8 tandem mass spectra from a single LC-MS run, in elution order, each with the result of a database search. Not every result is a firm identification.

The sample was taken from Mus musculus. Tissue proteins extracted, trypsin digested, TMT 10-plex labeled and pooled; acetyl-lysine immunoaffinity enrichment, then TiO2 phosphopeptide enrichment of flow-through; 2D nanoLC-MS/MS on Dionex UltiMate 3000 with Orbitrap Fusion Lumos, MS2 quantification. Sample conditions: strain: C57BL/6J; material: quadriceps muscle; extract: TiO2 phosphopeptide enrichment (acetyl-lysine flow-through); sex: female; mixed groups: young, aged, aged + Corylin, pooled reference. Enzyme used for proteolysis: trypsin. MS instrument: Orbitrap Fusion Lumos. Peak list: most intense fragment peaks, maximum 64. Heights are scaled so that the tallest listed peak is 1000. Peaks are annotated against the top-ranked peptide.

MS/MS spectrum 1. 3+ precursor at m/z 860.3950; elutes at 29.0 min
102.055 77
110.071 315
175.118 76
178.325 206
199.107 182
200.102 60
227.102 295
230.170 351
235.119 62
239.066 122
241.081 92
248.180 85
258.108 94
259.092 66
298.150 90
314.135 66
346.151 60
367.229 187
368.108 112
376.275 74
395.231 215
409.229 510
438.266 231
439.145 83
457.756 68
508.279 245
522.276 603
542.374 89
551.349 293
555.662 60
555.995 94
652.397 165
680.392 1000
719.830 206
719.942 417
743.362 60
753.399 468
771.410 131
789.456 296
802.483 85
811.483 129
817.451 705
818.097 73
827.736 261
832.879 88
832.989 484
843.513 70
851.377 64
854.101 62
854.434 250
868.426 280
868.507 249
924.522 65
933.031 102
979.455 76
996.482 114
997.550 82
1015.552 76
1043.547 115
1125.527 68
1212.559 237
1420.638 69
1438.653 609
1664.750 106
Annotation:
b4 680.392
b5 817.451
y14-H3PO4 1438.653
b7 2+ 522.276
b5 2+ 409.229
tag ion 230.170
immonium H 110.071
a5 789.456
PE internal 227.102
b3 551.349
y9-H3PO4 868.426
precursor-H3PO4 3+ 827.736
y12-H3PO4 1212.559
b2 438.266
y14-H3PO4 2+ 719.830
b1 367.229
PE-CO internal 199.107
a4 652.397
b7 1043.547
y10-H3PO4 996.482
y16-H3PO4 1664.750
EQ internal 258.108
y16-H3PO4 2+ 832.879
immonium E 102.055
a7 1015.552
b6 2+ 457.756
y11-H3PO4 1125.527
PES internal 314.135
HP internal 235.119
b11 2+ 743.362
Peptide: [TMT6plex]-HALEHPEPESEQNGLERPGS[Phospho]G
Estimated probability: 98%
Theoretical neutral mass: 2578.1652 Da; Precursor mass error: -0.8 ppm; Observed mass: 2578.163 Da; Residues the ladder does not order: P8-E11, Q12-G21

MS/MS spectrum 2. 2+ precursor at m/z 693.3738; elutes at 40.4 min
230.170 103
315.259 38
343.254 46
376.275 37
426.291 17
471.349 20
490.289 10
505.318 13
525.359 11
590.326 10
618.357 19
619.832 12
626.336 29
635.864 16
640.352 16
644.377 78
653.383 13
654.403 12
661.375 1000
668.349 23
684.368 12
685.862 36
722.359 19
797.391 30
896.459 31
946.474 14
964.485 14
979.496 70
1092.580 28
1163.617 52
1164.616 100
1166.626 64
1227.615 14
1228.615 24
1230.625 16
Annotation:
precursor-CH4SO 2+ 661.375
tag ion 230.170
y6-CH4SO 979.496
b1 343.254
a1 315.259
y1 376.275
y5 896.459
y4 797.391
y3 668.349
b2-CH4SO 426.291
b6-CH4SO 946.474
y2 505.318
b4-CH4SO 654.403
precursor-H2O 2+ 684.368
b3-CH4SO 525.359
b2 490.289
Peptide: [TMT6plex]-LM[Oxidation]VEM[Dioxidation]EK[TMT6plex]
Estimated probability: 40%
Observed mass: 1384.733 Da

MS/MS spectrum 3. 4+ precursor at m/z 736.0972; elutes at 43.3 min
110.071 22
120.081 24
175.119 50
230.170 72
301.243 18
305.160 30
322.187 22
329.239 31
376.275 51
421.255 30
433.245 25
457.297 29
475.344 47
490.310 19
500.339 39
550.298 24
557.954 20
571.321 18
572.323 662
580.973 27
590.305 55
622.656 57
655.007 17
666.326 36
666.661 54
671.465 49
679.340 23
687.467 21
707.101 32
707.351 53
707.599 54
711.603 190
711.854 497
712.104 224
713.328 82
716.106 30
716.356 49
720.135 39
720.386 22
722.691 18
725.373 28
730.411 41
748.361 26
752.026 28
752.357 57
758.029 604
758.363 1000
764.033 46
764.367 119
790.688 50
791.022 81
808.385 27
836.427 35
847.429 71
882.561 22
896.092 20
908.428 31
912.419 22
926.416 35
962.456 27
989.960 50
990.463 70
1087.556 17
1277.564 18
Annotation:
b3 572.323
tag ion 230.170
y7-H2O 847.429
y1 175.119
b1 329.239
b13-NH3 2+ 908.428
y2-NH3 305.160
y3 421.255
b2 457.297
y8-NH3 962.456
y6-H2O 748.361
b5 2+ 433.245
immonium F 120.081
y4 550.298
y5 679.340
y2 322.187
immonium H 110.071
y11-NH3 1277.564
a1 301.243
Peptide: [TMT6plex]-VQDHRY[Phospho]PGREVGEENVSEEVFR at M+1
Estimated probability: 40%
Alternative assignments: [TMT6plex]-VQDHRYPGREVGEENVS[Phospho]EEVFR at M+1, probability 35%; [TMT6plex]-VQDHRY[Phospho]PGREVGEEN[Deamidated]VSEEVFR, probability 15%
Observed mass: 2940.360 Da (M+1 peak)

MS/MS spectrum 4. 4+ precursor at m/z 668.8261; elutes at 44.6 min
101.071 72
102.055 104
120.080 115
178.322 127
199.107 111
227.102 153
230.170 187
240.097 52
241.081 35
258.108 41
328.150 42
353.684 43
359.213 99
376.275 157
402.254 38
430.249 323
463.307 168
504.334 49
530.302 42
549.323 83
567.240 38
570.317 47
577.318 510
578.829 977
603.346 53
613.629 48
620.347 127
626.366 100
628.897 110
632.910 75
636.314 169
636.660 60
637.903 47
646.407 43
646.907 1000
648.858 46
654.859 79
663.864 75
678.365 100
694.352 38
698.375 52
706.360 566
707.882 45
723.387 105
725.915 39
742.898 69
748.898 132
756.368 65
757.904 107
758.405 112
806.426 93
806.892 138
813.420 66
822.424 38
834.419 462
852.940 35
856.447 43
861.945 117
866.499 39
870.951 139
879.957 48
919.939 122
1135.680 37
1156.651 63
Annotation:
y8 2+ 578.829
b4 706.360
b3 577.318
b5 834.419
b2 430.249
tag ion 230.170
y2 463.307
y1 376.275
PQ[Deamidated] internal 227.102
y14-H3PO4 2+ 870.951
y12 2+ 806.892
y9-H2O 2+ 620.347
y14 2+ 919.939
immonium F 120.080
y12-H3PO4 2+ M+1 758.405
TP internal 199.107
y12-H3PO4 2+ 757.904
immonium E 102.055
a4 678.365
b1 359.213
a5 806.426
a3 549.323
y10-H3PO4 2+ 663.864
immonium Q 101.071
y11 2+ 756.368
y8 1156.651
EQ-H2O internal 240.097
y14 3+ 613.629
y8-NH3 2+ 570.317
PQ[Deamidated]T internal 328.150
y7 2+ 530.302
EQ internal 258.108
a2 402.254
PPRDLD internal 694.352
y13-H3PO4 2+ 822.424
Peptide: [TMT6plex]-EAFEQPQ[Deamidated]TSS[Phospho]TPPRDLDSK[TMT6plex]
Estimated probability: 65%
Alternative assignments: [TMT6plex]-EAFEQPQTSST[Phospho]PPRDLDSK[TMT6plex] at M+1, probability 25%
Observed mass: 2671.275 Da

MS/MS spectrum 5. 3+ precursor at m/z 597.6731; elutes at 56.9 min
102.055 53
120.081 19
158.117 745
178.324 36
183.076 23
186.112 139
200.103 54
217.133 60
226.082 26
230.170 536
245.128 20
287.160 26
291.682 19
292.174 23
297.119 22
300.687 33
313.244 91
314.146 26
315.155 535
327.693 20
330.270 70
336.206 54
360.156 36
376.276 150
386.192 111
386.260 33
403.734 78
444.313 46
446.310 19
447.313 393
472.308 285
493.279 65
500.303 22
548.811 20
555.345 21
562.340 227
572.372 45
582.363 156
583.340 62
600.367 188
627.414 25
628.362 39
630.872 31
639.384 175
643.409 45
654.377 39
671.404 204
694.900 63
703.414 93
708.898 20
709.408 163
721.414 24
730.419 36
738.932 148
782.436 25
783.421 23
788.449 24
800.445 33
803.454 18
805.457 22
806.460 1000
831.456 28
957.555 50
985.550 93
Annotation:
y5 806.460
tag ion 230.170
y2 447.313
y3 562.340
y4 709.408
y1 376.276
b6 985.550
y5 2+ 403.734
b6 2+ 493.279
immonium E 102.055
a6 957.555
PFD internal 360.156
AQN internal 314.146
y5-H2O 788.449
immonium F 120.081
Peptide: [TMT6plex]-IEAQNK[Lactyl]PFDAK[TMT6plex]
Estimated probability: 75%
Observed mass: 1789.997 Da

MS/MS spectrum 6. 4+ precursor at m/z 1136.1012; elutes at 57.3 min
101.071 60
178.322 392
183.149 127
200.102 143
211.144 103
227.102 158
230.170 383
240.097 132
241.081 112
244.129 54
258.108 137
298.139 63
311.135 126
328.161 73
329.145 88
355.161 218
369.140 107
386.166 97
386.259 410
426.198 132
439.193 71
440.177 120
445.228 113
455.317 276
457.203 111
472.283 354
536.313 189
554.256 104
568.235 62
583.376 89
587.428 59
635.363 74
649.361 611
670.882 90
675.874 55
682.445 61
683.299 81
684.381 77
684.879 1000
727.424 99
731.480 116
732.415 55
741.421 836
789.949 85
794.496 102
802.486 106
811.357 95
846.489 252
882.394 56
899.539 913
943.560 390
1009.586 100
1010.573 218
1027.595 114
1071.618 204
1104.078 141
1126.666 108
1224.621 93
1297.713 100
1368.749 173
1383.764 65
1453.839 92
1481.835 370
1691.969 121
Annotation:
b9 2+ 684.879
y6 899.539
b10 2+ 741.421
b8 2+ 649.361
b5 943.560
tag ion 230.170
b10 1481.835
b5 2+ 472.283
PK[TMT6plex] internal 455.317
b12 2+ 846.489
QPQ[Deamidated] internal 355.161
y7-NH3 1010.573
b6 1071.618
b6 2+ 536.313
b9 1368.749
PQ[Deamidated] internal 227.102
QA internal 200.102
EQ internal 258.108
EQ-H2O internal 240.097
QPQ[Deamidated]A internal 426.198
LP-CO internal 183.149
EQA-H2O internal 311.135
b12 1691.969
b3 731.480
y7 1027.595
y4 445.228
EQAQ internal 457.203
y8 1126.666
y5 802.486
PEQAQ internal 554.256
LP internal 211.144
PK[TMT6plex]PLE internal 794.496
y7-H2O 1009.586
b8 1297.713
QEQ internal 386.166
a10 1453.839
QPK[TMT6plex] internal 583.376
EQA internal 329.145
b11 2+ 789.949
PEQAQE internal 683.299
QAQ internal 328.161
y10 1383.764
PQ[Deamidated]A internal 298.139
VQPK[TMT6plex] internal 682.445
immonium Q 101.071
b1 587.428
b10-H2O 2+ 732.415
b9-H2O 2+ 675.874
Peptide: [TMT6plex]-K[TMT6plex]GSPDQPQ[Deamidated]ALPLPEQAQEQAQEQAQEQVQPK[TMT6plex]PLES at M+1
Estimated probability: 90%
Theoretical neutral mass: 4539.3702 Da; Observed mass: 4540.376 Da (M+1 peak); Residues the ladder does not order: G2-S3, P4-D5, P7-Q8, P13-Q25, E26-Q27, P32-S35

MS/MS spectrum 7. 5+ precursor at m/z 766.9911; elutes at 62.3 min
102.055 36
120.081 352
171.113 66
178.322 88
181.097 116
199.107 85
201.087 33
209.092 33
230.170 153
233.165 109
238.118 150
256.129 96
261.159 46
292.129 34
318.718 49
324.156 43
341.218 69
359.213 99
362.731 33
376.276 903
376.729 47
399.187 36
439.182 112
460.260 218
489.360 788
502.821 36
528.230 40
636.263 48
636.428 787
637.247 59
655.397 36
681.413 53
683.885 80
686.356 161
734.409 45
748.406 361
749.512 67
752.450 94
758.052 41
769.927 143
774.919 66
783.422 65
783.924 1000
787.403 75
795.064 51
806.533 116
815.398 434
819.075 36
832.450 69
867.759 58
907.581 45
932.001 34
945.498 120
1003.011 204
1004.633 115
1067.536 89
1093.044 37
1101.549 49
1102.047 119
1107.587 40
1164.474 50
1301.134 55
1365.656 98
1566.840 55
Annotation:
y1 376.276
y2 489.360
y3 636.428
b10-NH3 2+ 815.398
immonium F 120.081
tag ion 230.170
PTG-H2O internal 238.118
b16-H3PO4 2+ M+1 1102.047
y5 806.533
PT-H2O internal 181.097
y7 1004.633
PPED internal 439.182
IF-CO internal 233.165
b1 359.213
PTG internal 256.129
PPK[TMT6plex]EA internal 752.450
PT internal 199.107
y4 749.512
GI internal 171.113
b10-H3PO4 2+ 774.919
EPPK[TMT6plex] internal 681.413
y3 2+ 318.718
b16-H3PO4 2+ 1101.549
IF internal 261.159
y6 907.581
EPP internal 324.156
PTAEE internal 528.230
y7 2+ 502.821
immonium E 102.055
PK[TMT6plex]EA internal 655.397
PTAE internal 399.187
EA internal 201.087
Peptide: [TMT6plex]-Q[Deamidated]T[Phospho]PEEPPK[TMT6plex]EAPPEDQSPTAEEPTGIFLK[TMT6plex]
Estimated probability: 90%
Theoretical neutral mass: 3829.9159 Da; Precursor mass error: +0.8 ppm; Observed mass: 3829.919 Da; Residues the ladder does not order: T2-E21

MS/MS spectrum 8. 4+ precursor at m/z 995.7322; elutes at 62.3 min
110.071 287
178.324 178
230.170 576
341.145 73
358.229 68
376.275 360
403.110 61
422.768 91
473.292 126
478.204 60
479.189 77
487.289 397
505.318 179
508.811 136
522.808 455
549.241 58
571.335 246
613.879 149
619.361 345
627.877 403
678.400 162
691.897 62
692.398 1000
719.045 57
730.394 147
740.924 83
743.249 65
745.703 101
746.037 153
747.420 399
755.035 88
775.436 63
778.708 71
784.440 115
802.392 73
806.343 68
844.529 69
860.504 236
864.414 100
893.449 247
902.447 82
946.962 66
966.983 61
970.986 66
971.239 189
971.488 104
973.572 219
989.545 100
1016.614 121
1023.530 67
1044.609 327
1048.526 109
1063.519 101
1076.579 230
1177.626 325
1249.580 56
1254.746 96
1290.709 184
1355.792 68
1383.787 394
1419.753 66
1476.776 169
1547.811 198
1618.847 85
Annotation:
b8 2+ 692.398
tag ion 230.170
b5 2+ 522.808
b7 2+ 627.877
y4 747.420
b4 2+ 487.289
b8 1383.787
y1 376.275
y3 619.361
b5 1044.609
y8 1177.626
immonium H 110.071
b12-H3PO4 2+ 893.449
b6 2+ 571.335
y5 860.504
y7 1076.579
b4 973.572
y12 1547.811
precursor-H3PO4 4+ M+1 971.239
y9 1290.709
y2 505.318
y11 1476.776
y4-NH3 730.394
a5 1016.614
b10 2+ 784.440
y18 2+ 1048.526
y16 2+ 971.488
b16-H3PO4 2+ 1063.519
y6 989.545
b7 1254.746
b3 2+ 422.768
y13 1618.847
b9 2+ 740.924
PGAD internal 341.145
b3 844.529
a8 1355.792
b1 358.229
precursor-H3PO4 4+ 970.986
y10 1419.753
b10-H2O 2+ 775.436
PGADH internal 478.204
PGADHA internal 549.241
y22-H3PO4 2+ 1249.580
Peptide: [TMT6plex]-QK[TMT6plex]EEAPLEPSC[Methylthio]S[Phospho]PGADHAAGEITSEIQNEK[TMT6plex] at M+1
Estimated probability: 85%
Alternative assignments: [TMT6plex]-QK[TMT6plex]EEAPLEPS[Phospho]C[Methylthio]SPGADHAAGEITSEIQNEK[TMT6plex] at M+1, probability 10%
Theoretical neutral mass: 3977.8996 Da; Observed mass: 3978.900 Da (M+1 peak); Residues the ladder does not order: K2-E3, C11-S12, P13-G14, A15-H17